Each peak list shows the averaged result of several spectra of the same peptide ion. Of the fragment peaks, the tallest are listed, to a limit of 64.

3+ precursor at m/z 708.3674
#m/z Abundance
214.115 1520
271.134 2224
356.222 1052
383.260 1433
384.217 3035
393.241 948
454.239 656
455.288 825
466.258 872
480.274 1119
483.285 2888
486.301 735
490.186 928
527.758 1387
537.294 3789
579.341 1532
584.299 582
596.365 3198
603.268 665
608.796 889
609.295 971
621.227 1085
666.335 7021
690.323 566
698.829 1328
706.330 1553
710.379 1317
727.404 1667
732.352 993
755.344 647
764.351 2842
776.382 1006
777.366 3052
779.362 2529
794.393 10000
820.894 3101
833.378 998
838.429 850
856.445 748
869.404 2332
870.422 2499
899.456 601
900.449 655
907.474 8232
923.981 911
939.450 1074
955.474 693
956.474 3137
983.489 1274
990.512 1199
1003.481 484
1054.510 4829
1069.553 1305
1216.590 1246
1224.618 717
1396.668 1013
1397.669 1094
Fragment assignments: 393.241 [y3], 480.274 [y4], 537.294 [y5], 666.335 [y6], 794.393 [y7], 907.474 [y8], 454.239 [y8++], 1054.510 [y9], 527.758 [y9++], 584.299 [y10++], 1224.618 [y11], 1396.668 [y13], 698.829 [y13++], 764.351 [y14++], 820.894 [y15++], 870.422 [y16++], 955.474 [y18++], 214.115 [b2], 271.134 [b3], 384.217 [b4], 483.285 [b5], 596.365 [b6], 727.404 [b7], 899.456 [b9], 956.474 [b10], 1069.553 [b11], 1216.590 [b12], 776.382 [y7-H2O], 777.366 [y7-NH3], 990.512 [y9-CH4SO], 690.323 [y13-NH3++], 732.352 [y14-CH4SO++], 755.344 [y14-H2O++], 838.429 [y16-CH4SO++], 466.258 [b5-NH3], 579.341 [b6-NH3], 710.379 [b7-NH3], 939.450 [b10-NH3], 356.222 [a4], 455.288 [a5], 383.260 [int(GIVL)], 900.449 [b9 iso1], 1397.669 [y13 iso1]
Suggested sequence: NVGIVLMGDGLM[Oxidation]IQEGSFVK (near certain)
PTMs: oxidation on M12 | Monoisotopic mass: 2122.0802 Da | Explained intensity: 85% | Protein match: ATP synthase subunit alpha, chloroplastic (atpA, P05022) | Position in protein: 71-90

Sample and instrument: Species: Zea mays. How were the ions fragmented? By CID.